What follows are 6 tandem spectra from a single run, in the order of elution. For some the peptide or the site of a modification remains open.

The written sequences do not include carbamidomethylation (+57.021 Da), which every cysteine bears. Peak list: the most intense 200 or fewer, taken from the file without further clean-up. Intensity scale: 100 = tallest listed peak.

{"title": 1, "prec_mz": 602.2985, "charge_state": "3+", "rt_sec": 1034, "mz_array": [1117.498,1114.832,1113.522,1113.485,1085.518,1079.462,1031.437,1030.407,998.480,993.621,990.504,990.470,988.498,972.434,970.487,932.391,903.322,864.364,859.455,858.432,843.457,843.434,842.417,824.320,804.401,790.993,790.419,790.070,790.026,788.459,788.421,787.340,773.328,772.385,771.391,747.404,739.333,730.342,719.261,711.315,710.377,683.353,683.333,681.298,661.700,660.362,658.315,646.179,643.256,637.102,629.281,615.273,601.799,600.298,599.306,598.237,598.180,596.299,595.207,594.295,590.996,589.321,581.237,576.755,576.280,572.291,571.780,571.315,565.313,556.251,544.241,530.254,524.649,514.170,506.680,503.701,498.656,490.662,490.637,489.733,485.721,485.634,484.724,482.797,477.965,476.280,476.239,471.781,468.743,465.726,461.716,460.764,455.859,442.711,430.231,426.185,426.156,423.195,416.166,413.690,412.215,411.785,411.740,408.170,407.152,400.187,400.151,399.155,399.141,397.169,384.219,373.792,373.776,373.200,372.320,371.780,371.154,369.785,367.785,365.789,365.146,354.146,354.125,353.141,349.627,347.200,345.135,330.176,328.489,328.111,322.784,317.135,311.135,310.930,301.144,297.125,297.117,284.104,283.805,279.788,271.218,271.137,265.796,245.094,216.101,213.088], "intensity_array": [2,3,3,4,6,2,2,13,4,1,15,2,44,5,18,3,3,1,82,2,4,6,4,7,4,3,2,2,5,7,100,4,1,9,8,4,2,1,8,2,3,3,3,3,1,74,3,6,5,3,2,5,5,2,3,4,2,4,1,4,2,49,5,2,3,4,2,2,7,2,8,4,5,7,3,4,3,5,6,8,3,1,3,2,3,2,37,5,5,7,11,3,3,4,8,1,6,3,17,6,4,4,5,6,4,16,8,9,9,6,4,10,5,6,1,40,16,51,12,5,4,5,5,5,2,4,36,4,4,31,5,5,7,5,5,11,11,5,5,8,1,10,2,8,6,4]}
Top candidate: no reliable match

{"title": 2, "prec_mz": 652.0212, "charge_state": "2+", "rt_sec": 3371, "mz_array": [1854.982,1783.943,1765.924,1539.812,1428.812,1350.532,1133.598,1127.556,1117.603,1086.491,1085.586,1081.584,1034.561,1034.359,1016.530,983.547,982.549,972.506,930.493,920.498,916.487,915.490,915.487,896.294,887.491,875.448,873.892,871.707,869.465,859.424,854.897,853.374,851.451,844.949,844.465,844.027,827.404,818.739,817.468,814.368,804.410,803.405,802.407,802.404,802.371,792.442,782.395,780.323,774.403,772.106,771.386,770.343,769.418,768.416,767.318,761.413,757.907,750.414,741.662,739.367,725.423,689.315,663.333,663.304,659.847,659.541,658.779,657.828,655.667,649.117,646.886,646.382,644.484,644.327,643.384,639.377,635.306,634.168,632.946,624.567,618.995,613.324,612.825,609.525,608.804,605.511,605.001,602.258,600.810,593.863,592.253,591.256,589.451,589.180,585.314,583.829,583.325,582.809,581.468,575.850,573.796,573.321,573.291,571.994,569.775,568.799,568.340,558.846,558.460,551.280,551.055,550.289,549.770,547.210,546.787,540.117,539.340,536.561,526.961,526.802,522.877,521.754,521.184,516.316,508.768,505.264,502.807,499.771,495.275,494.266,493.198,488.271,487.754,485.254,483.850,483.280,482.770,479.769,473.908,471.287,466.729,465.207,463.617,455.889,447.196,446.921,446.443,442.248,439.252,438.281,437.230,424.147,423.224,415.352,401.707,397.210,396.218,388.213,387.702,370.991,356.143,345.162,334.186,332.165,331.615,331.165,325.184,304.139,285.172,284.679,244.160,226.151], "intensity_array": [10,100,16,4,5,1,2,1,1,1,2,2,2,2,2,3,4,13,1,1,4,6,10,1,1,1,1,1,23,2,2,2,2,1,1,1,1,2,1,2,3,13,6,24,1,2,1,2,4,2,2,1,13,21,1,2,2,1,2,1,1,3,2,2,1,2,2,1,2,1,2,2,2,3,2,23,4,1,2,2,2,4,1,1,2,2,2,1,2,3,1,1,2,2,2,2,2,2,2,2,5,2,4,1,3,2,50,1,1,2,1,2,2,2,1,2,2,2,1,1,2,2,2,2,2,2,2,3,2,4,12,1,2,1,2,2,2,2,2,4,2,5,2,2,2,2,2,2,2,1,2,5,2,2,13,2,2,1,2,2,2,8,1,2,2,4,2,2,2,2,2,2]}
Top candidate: unidentified

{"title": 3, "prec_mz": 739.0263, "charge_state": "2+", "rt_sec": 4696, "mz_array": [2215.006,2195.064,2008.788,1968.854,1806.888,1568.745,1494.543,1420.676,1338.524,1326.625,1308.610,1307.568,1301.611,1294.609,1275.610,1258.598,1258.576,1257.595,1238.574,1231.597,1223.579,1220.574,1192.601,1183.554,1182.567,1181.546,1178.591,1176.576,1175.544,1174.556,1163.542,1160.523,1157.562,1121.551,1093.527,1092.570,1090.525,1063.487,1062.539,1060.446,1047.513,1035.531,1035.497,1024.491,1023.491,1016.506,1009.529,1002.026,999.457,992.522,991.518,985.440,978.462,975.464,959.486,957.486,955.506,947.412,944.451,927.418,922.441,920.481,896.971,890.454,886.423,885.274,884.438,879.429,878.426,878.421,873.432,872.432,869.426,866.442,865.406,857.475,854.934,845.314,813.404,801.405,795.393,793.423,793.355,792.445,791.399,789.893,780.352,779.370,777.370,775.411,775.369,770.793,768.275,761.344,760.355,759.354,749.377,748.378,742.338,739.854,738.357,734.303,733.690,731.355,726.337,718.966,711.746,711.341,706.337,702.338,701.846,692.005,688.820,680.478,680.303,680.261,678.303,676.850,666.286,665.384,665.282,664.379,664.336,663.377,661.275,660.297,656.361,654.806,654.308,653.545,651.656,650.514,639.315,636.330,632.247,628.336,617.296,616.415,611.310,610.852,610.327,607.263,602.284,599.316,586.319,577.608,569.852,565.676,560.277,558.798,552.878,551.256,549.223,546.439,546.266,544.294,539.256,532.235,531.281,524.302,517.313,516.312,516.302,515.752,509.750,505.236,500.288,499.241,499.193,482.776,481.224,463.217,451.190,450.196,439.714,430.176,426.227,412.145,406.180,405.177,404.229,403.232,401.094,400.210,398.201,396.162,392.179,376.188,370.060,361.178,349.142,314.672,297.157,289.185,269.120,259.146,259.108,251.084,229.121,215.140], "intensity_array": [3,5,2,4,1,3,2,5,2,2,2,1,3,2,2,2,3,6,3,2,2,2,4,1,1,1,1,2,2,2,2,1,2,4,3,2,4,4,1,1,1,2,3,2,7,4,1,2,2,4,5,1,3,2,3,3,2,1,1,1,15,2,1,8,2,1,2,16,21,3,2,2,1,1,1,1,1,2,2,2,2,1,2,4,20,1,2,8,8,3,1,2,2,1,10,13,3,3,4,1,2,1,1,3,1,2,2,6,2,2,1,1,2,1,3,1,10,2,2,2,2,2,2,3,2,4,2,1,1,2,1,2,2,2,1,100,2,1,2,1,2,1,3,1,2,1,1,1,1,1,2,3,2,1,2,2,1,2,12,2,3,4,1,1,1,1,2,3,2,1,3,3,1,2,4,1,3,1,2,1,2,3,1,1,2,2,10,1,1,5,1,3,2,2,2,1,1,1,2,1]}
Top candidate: unknown

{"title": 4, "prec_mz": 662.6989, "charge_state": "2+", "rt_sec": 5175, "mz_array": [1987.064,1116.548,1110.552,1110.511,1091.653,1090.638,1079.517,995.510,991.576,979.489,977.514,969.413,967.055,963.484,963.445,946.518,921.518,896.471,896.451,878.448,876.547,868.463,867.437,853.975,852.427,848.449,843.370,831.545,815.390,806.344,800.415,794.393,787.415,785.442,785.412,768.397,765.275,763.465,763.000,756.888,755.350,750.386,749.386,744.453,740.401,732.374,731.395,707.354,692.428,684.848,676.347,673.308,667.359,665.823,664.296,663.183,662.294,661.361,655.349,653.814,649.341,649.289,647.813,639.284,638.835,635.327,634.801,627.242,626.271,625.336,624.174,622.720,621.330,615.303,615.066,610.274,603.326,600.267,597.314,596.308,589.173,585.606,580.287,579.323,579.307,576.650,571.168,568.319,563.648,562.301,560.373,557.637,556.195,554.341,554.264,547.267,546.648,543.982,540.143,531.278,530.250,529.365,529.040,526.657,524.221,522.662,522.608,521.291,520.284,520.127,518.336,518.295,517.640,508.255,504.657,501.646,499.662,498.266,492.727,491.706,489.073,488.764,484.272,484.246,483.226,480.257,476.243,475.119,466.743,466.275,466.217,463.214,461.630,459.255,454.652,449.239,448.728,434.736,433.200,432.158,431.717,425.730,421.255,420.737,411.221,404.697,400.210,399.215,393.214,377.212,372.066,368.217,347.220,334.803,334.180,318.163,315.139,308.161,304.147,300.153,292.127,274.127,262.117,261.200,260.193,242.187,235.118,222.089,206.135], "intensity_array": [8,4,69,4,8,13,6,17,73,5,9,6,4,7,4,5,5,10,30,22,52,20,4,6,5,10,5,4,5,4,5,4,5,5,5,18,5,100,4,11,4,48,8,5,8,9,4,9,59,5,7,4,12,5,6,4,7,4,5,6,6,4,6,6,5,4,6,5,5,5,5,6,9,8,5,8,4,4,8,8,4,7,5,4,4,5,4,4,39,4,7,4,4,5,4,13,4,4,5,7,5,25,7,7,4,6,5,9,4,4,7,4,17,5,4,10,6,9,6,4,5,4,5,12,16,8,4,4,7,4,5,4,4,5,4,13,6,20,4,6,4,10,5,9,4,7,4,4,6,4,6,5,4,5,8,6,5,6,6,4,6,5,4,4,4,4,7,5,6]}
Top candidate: unassigned

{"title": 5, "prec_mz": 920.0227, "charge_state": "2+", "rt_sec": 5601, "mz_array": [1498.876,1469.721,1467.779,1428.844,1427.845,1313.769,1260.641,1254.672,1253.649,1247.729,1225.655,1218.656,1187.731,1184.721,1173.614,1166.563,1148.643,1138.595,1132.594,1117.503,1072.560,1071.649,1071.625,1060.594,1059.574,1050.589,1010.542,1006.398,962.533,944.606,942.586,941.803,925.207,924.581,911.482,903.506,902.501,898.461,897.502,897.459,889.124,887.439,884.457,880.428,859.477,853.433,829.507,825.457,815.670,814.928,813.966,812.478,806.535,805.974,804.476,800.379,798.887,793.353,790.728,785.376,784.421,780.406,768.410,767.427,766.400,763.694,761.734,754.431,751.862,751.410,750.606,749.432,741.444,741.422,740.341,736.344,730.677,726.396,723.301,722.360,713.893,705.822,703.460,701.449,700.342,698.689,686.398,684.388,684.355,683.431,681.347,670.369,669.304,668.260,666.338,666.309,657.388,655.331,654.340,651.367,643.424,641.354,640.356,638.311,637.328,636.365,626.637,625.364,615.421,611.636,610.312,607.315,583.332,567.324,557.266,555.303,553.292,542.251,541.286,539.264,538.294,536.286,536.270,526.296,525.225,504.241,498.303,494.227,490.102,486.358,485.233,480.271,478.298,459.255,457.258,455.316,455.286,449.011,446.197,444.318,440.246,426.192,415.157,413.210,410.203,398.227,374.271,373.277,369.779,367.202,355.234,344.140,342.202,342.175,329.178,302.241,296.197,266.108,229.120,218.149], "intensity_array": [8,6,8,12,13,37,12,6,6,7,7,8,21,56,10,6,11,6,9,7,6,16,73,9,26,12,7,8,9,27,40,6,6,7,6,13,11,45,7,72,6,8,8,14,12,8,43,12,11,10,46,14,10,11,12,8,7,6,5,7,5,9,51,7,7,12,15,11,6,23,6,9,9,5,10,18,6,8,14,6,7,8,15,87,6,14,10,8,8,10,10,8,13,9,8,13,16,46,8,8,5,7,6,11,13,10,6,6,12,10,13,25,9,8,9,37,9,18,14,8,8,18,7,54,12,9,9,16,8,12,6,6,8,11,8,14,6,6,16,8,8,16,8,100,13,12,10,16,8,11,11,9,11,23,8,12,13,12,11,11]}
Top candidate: no confident match

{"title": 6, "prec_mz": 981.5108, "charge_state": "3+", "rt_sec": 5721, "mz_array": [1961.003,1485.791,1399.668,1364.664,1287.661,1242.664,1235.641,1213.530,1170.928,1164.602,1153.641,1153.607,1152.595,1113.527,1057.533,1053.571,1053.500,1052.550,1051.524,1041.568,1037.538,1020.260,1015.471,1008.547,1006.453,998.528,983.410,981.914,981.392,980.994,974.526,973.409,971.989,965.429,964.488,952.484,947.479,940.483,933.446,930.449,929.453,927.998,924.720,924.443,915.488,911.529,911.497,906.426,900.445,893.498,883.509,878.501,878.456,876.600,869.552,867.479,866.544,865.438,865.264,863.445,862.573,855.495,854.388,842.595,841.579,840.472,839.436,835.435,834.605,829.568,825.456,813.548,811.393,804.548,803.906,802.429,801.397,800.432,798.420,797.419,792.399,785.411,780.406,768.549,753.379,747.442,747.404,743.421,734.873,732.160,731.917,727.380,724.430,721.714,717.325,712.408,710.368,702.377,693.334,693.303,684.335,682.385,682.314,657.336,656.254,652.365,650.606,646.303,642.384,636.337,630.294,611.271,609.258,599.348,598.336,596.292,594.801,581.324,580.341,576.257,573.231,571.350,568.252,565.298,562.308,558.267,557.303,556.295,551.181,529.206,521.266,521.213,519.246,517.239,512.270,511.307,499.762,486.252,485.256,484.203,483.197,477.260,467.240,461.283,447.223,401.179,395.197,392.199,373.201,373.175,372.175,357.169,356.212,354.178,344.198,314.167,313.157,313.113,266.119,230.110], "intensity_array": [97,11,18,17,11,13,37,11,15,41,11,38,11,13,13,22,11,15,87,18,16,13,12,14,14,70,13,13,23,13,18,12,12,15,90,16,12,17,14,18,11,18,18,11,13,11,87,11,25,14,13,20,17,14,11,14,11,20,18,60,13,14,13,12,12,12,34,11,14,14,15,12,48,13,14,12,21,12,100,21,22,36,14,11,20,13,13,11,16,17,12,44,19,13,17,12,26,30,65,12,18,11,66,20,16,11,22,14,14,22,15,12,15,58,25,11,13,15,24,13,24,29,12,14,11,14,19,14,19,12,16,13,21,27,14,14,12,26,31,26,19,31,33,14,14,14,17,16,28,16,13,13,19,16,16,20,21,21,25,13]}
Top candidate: no reliable match

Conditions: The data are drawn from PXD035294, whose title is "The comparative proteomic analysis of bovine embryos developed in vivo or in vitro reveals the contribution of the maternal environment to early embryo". Species: Bos taurus. The study compares the proteome of bovine embryos developed in vivo (recovered from superovulated, inseminated donors) with embryos produced in vitro, to assess the maternal contribution to early development. Pools of 4 grade-1 embryos at five stages (4-6 cell, 8-12 cell, morula, compact morula, blastocyst) were analysed by label-free quantitative nanoLC-MS/MS, with 3-4 pools per origin and stage. For digestion, trypsin was used. Mass spectrometer: timsTOF.